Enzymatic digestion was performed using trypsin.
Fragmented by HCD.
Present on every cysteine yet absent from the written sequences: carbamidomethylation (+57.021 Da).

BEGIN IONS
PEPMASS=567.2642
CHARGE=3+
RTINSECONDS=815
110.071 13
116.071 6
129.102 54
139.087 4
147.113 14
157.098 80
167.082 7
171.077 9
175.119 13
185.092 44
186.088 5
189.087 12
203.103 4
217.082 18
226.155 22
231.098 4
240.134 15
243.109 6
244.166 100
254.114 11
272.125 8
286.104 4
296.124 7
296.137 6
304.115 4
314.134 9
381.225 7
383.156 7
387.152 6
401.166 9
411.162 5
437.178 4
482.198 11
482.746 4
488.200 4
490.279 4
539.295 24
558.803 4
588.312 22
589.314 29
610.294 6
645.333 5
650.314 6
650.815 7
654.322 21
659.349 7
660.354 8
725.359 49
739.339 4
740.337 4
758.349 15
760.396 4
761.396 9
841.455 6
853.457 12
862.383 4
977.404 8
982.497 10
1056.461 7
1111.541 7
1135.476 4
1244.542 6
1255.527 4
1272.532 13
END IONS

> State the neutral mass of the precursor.
Neutral mass = 3 × (m/z − 1.00728) = 1698.771 Da.

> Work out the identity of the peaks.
{"y1 +K": 147.113, "y2 +P": 244.166, "y3 +H": 381.225, "y5 +GT": 539.295, "y6 +N(+0.98)": 654.322, "y7 +A": 725.359, "y8 +K": 853.457, "y9 +E": 982.497, "y10 +E": 1111.541, "y12(2+) +ST": 650.314, "y14(2+) +SE": 758.349, "b2 +SP": 185.092, "b3 +S": 272.125, "b4 +E": 401.166, "b5 +S": 488.200, "y1-18": 129.102, "y2-18": 226.155, "y9-18(2+)": 482.746, "b2-18": 167.082, "b3-18": 254.114, "b4-18": 383.156, "a2": 157.098, "int ST-18": 171.077, "int ST": 189.087, "int TE-28": 203.103, "int SE": 217.082, "int TE": 231.098, "int SES-18": 286.104, "int PSE-18": 296.124, "int GTH": 296.137, "int SES": 304.115, "int PSE": 314.134, "int N(+0.98)GTH": 411.162, "imm. H": 110.071, "y12(2+) isotope": 650.815}

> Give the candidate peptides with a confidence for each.
1. SPSESTEEKAN(+0.98)GTHPK (very high)